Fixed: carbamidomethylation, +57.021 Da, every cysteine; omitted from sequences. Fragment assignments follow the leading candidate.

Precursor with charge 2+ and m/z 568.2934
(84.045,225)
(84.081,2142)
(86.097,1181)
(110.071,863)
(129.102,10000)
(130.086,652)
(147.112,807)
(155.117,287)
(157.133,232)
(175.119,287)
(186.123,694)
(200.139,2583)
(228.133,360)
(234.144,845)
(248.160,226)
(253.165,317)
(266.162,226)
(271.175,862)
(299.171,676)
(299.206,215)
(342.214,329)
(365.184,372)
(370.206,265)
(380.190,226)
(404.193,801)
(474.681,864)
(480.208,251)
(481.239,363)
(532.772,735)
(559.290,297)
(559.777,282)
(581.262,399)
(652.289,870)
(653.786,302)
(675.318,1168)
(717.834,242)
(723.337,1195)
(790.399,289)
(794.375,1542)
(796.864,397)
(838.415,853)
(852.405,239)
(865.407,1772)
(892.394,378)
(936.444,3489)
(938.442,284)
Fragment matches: imm(K-NH3) (84.081); y1-H2O (129.102); y1-NH3 (130.086); y1 (147.112); b2 (200.139); y2 (234.144); b3-H2O (253.165); b3 (271.175); b4 (342.214); y3 (365.184); y4 (480.208); y11^2 (532.772); parent-H2O^2 (559.290); parent-NH3^2 (559.777); y5 (581.262); y6 (652.289); y7 (723.337); y8 (794.375); y9 (865.407); y10 (936.444)
Putative IDs: {"AKAAAAATDMSK": "99%"}
Chemical formula: C46H82N14O17S
Theoretical neutral mass: 1134.5703 Da
Precursor mass error: +1.7 ppm
Share of listed intensity explained: 71%
Bond coverage: 11 of 11
Order not shown by the fragments: none

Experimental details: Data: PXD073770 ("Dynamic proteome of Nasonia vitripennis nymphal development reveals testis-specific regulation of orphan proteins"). Biological source: Nasonia vitripennis. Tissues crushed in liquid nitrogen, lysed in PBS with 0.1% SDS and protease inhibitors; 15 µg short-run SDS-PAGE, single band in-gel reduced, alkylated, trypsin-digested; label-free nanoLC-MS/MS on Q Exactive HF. Peptides were produced with trypsin as the protease. Acquired on Q Exactive HF.